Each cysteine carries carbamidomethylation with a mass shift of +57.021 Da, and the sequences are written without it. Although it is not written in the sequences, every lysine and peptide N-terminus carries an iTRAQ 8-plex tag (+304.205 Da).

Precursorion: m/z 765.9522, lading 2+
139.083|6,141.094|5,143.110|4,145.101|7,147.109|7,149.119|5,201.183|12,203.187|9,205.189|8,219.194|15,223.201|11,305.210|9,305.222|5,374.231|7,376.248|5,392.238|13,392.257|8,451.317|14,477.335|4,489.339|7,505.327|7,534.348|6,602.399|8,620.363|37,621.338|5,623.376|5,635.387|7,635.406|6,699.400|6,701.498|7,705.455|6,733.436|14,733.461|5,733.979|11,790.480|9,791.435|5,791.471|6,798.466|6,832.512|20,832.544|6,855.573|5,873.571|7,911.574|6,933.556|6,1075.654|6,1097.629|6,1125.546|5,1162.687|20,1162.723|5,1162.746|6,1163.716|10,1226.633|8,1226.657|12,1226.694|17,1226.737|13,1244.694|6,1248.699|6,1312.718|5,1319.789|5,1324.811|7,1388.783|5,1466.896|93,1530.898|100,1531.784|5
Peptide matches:
1) SLDLVTM(+15.99)K (near certain, 99%)
Mods: oxidation on M7 | Mass error: -3.3 ppm | Explained intensity: 34% | Bonds covered: 7 of 7 | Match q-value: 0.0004 | Neutral mass: 1529.890 Da
Peak assignments: 305.210 = intact tag, 392.238 = b(1), 451.317 = y(1), 477.335 = a(2), 505.327 = b(2), 620.363 = b(3), 635.406 = y(3)-CH4SO, 699.400 = y(3), 733.436 = b(4), 798.466 = y(4), 832.512 = b(5), 933.556 = b(6), 1530.898 = precursor

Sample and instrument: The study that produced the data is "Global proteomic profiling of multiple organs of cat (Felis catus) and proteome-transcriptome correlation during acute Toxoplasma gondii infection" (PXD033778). Sample species: Felis catus. Sample conditions: time: 7 days post-infection. Proteins were cut into peptides with trypsin. Which instrument? TripleTOF 5600.